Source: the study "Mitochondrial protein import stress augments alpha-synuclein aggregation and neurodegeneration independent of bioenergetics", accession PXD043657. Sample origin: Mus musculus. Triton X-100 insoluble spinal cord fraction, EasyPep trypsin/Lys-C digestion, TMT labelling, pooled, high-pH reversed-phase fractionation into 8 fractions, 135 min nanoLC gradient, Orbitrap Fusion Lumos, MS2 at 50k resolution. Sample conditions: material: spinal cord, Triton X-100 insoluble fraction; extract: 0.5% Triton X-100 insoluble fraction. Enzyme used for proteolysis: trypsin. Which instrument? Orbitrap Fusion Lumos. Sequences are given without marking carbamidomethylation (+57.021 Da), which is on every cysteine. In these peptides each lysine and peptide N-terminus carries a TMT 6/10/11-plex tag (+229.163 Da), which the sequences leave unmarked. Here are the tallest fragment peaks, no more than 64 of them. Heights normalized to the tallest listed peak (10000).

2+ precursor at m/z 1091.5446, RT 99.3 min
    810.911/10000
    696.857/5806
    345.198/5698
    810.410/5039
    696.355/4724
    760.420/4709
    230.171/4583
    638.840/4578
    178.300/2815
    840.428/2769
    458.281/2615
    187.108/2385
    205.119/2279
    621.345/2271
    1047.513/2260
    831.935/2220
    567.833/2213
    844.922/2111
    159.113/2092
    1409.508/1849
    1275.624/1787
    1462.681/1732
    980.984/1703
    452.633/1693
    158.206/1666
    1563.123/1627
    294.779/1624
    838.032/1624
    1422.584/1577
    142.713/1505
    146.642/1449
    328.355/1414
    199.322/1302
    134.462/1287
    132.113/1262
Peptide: DLYRPLSSDDLDSVGDSV
Confidence: 90%
Modified residues: only the fixed ones | Elemental formula: C90[13C]4H149N22[15N]O36 | Calculated mass: 2181.0640 Da | Error: +4.9 ppm | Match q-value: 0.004 | From protein: Isoform 2 of Serine/threonine-protein kinase DCLK1 (Dclk1, Q9JLM8-2) | Residues: 346-363 | Organism: Mus musculus | Order not shown by the fragments: R4-D9, L11-D12, S13-D16, S17-V18
Annotation:
    810.911/10000 [?]
    696.857/5806 [b10++ 13C]
    345.198/5698 [b1]
    810.410/5039 [b12++]
    696.355/4724 [b10++]
    760.420/4709 [b4-NH3]
    230.171/4583 [tag ion]
    638.840/4578 [b9++]
    178.300/2815 [?]
    840.428/2769 [?]
    458.281/2615 [b2]
    187.108/2385 [y2-H2O]
    205.119/2279 [y2]
    621.345/2271 [b3]
    1047.513/2260 [?]
    831.935/2220 [?]
    567.833/2213 [?]
    844.922/2111 [b13-H2O++]
    159.113/2092 [?]
    1409.508/1849 [?]
    1275.624/1787 [?]
    1462.681/1732 [?]
    980.984/1703 [?]
    452.633/1693 [?]
    158.206/1666 [?]
    1563.123/1627 [?]
    294.779/1624 [?]
    838.032/1624 [?]
    1422.584/1577 [?]
    142.713/1505 [?]
    146.642/1449 [?]
    328.355/1414 [?]
    199.322/1302 [?]
    134.462/1287 [?]
    132.113/1262 [?]